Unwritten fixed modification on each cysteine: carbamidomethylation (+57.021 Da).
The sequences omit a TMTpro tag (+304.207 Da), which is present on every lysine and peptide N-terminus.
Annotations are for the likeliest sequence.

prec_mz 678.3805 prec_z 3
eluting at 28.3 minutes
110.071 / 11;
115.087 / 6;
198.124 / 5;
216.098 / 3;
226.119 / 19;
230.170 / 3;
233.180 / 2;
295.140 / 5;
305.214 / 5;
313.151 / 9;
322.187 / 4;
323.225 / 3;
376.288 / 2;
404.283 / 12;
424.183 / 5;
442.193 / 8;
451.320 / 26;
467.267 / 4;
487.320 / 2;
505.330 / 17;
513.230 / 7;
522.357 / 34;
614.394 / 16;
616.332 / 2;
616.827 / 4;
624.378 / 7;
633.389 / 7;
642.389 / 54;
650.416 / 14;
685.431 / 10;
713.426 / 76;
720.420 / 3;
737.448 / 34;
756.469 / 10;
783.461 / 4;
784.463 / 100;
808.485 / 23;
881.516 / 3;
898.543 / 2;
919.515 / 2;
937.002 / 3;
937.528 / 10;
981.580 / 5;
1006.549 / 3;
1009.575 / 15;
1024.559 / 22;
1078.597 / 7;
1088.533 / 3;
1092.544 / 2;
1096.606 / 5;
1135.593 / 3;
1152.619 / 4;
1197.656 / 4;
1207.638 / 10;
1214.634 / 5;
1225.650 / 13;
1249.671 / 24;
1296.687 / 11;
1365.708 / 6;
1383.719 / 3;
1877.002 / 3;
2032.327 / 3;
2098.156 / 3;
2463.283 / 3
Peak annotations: 451.32 (y1 +K) | 522.36 (y2 +A) | 650.42 (y3 +Q) | 737.45 (y4 +S) | 808.49 (y5 +A) | 937.53 (y6 +E) | 1024.56 (y7 +S) | 1152.62 (y8 +Q) | 1249.67 (y9 +P) | 404.28 (b1 +V) | 505.33 (b2 +T) | 642.39 (b3 +H) | 713.43 (b4 +A) | 784.46 (b5 +A) | 881.52 (b6 +P) | 1009.58 (b7 +Q) | 1096.61 (b8 +S) | 1225.65 (b9 +E) | 1296.69 (b10 +A) | 1383.72 (b11 +S) | 633.39 (y3-NH3) | 720.42 (y4-NH3) | 919.52 (y6-H2O) | 1006.55 (y7-H2O) | 1135.59 (y8-NH3) | 616.33 (y9-H2O++) | 616.83 (y9-NH3++) | 487.32 (b2-H2O) | 624.38 (b3-H2O) | 1078.60 (b8-H2O) | 1207.64 (b9-H2O) | 1365.71 (b11-H2O) | 376.29 (a1) | 614.39 (a3) | 685.43 (a4) | 756.47 (a5) | 981.58 (a7) | 1197.66 (a9) | 198.12 (PQ-CO internal) | 216.10 (QS internal) | 226.12 (PQ internal) | 295.14 (PQS-H2O internal) | 313.15 (PQS internal) | 442.19 (PQSE internal) | 513.23 (PQSEA internal) | 110.07 (Imm-H) | 305.21 (intact tag)
Candidates:
1. VTHAAPQSEASQAK (99%)
Modified residues: only the fixed ones
Formula: C75[13C]14H147N21[15N]4O28
Matched intensity: 92%
Bonds covered: 13 of 13
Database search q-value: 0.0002
From protein: Neuron navigator 3 (Nav3, A0A8I6ANV3)
Species: Rattus norvegicus
Residues the ladder does not order: none

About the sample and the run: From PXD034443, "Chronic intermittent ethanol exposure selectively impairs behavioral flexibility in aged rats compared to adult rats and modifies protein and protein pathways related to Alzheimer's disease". The sample originates from Rattus norvegicus. Recorded for this sample: material: hippocampus; time: aged (70 weeks old at start); tmt mix: ethanol gavage and water gavage rats; fraction: 1. The protease used was trypsin. Spectra from Q Exactive HF.